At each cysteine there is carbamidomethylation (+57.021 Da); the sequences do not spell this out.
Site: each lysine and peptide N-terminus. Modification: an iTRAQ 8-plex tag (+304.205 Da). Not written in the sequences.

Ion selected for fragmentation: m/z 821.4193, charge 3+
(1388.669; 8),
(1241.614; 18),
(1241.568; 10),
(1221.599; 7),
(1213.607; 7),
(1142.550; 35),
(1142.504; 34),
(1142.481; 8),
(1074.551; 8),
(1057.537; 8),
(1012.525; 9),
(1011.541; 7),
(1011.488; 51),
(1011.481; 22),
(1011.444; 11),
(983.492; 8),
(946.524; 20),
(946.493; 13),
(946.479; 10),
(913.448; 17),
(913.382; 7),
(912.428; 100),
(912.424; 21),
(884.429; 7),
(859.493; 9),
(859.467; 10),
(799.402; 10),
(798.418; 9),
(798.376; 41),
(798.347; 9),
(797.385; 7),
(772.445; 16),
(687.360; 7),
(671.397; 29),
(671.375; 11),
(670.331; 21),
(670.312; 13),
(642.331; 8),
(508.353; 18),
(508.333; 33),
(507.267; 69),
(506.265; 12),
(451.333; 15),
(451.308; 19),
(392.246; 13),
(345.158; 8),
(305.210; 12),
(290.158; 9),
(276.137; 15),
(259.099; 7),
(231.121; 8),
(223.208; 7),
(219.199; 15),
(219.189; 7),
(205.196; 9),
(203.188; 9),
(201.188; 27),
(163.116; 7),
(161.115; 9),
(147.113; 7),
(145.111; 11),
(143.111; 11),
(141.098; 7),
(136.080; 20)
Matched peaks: {"912.43": "b5", "507.27": "b2", "1011.49": "b6", "798.38": "b4", "1142.55": "b7", "508.33": "y2", "671.40": "y3", "670.33": "b3", "946.52": "y6", "451.31": "y1", "1241.61": "b8", "772.45": "y4", "392.25": "b1", "305.21": "cleaved tag", "859.49": "y5", "1057.54": "y7-NH3", "345.16": "NVM internal", "642.33": "a3", "1388.67": "b9", "1074.55": "y7", "884.43": "a5", "1213.61": "a8"}
Putative peptide: SDYQNVMVFQSSTYGK (99%)
Modifications: only the fixed ones; Molecular formula: C95[13C]14H168N26[15N]2O34S; Monoisotopic mass: 2461.2409 Da; Explained intensity: 52%; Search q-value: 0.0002; Precursor neutral mass: 2461.236 Da; Order taken from the database: none

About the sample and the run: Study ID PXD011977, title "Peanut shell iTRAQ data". Taxonomy: Arachis hypogaea. The sample: run type: fraction series; material: shell; extract: high-pH reversed-phase peptide fraction; itraq channels: mixed treatment conditions. Protease used: trypsin. Run on TripleTOF 5600.